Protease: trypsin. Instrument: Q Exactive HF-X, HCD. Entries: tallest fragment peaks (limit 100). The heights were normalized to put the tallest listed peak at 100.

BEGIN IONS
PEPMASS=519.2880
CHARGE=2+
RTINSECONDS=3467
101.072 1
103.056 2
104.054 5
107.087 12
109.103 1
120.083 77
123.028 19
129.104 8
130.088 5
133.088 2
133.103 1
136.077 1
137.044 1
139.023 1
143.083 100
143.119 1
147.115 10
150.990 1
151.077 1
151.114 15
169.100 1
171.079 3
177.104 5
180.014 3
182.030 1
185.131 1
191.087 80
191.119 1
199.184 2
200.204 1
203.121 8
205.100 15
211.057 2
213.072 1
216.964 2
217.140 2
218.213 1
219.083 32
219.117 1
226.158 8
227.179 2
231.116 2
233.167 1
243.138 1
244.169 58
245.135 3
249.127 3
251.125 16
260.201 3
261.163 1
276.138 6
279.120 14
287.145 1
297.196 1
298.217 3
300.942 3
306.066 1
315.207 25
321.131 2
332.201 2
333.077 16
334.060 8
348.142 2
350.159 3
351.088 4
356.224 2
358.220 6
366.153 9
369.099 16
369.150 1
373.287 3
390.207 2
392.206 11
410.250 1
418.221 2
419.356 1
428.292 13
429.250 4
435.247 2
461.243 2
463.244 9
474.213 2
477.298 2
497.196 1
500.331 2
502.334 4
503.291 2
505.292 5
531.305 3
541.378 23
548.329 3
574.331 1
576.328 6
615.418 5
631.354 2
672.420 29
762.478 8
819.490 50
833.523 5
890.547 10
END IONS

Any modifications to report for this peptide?
No modification to report.

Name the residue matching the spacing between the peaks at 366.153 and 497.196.
Between the peaks lies a gap of 131.043, matching methionine (M), for which the residue mass is 131.040.

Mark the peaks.
147.115: y1 | 244.169: y2 | 315.207: y3 | 428.292: y4 | 541.378: y5 | 672.420: y6 | 819.490: y7 | 410.250: y7++ | 219.083: b2 | 366.153: b3 | 497.196: b4 | 129.104: y1-H2O | 130.088: y1-NH3 | 226.158: y2-H2O | 297.196: y3-H2O | 348.142: b3-H2O | 191.087: a2 | 169.100: AP internal | 185.131: LA internal | 199.184: LL-CO internal | 217.140: ML-CO internal | 227.179: LL internal | 245.135: ML internal | 251.125: MF-CO internal | 279.120: MF internal | 298.217: LLA internal | 358.220: MLL internal | 392.206: FML internal | 505.292: FMLL internal | 104.054: imm M | 120.083: imm F

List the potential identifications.
- SMFMLLAPK, secure
Looks chimeric with: FGAFIEIIK/2 at m/z 519.31, with 205.100: b2 | 260.201: y2 | 276.138: b3 | 373.287: y3 | 615.418: y5 | 833.523: y7 | 890.547: y8